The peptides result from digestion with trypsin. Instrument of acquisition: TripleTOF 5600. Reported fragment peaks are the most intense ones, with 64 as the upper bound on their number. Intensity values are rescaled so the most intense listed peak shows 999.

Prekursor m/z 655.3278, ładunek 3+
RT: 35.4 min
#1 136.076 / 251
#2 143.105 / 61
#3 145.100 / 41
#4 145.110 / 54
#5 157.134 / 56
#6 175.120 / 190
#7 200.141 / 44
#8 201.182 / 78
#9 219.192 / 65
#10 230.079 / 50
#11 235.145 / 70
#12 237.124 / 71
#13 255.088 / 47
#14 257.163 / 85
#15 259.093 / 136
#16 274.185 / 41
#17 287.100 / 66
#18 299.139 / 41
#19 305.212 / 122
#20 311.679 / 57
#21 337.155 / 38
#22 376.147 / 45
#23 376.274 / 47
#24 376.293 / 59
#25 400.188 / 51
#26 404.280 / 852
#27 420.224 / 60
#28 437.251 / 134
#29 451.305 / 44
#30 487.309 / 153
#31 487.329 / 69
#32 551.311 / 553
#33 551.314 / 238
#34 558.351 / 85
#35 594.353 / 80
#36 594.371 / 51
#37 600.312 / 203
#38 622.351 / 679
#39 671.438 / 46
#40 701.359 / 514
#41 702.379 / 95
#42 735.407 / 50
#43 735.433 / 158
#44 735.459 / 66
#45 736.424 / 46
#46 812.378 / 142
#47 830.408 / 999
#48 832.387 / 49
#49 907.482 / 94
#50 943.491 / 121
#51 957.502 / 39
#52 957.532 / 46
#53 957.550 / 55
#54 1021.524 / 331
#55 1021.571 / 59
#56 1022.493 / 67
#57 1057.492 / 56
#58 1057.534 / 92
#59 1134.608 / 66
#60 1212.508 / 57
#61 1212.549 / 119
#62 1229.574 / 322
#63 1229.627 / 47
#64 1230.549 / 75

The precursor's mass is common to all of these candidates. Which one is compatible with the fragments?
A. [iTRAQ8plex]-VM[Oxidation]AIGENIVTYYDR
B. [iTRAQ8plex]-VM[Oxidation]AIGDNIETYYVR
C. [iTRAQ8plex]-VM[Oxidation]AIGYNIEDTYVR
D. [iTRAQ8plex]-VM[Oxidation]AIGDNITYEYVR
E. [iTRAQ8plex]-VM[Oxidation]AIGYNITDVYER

Candidate B: [iTRAQ8plex]-VM[Oxidation]AIGDNIETYYVR. For the b and y ions, the match counts are 6 for A, 16 for B, 8 for C, 14 for D and 6 for E.

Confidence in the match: 0.99
Marked peaks:
830.408  y6
404.280  b1
622.351  b3
701.359  y5
1021.524  b7
1229.574  y10
136.076  imm(Y)
551.314  b2
600.312  y4
175.120  y1
735.433  b4
437.251  y3
305.212  cleaved tag
943.491  y7
1212.549  y10-NH3
907.482  b6
1057.534  y8
257.163  y2-NH3
558.351  b3-CH4SO
594.353  a3
1134.608  b8
420.224  y3-NH3
230.079  int. DN
671.438  b4-CH4SO
957.532  b7-CH4SO
274.185  y2